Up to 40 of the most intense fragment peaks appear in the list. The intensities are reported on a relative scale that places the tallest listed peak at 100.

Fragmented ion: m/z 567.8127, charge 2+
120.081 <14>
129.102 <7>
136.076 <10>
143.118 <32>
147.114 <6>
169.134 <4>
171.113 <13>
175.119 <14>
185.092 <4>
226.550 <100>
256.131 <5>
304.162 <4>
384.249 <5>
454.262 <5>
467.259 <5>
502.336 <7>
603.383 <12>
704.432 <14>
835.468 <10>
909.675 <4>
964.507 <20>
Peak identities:
ion	m/z
a2	143.118
b2	171.113
y1	175.119
y4	502.336
y5	603.383
y6	704.432
y7	835.468
y8	964.507
Proposed sequence: GIEMTTLTLR (0.99)
Formula: C48H87N13O16S; Theoretical neutral mass: 1133.6114 Da; From protein: Uncharacterized protein (FOMPIDRAFT_1023736, S8E6Q8); Position in protein: 50-59; Measured neutral mass: 1133.611 Da

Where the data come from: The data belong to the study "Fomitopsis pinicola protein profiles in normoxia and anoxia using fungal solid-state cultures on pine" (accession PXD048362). The sample comes from Fomitopsis pinicola. Enzyme: trypsin. These spectra were measured on Orbitrap Exploris 480.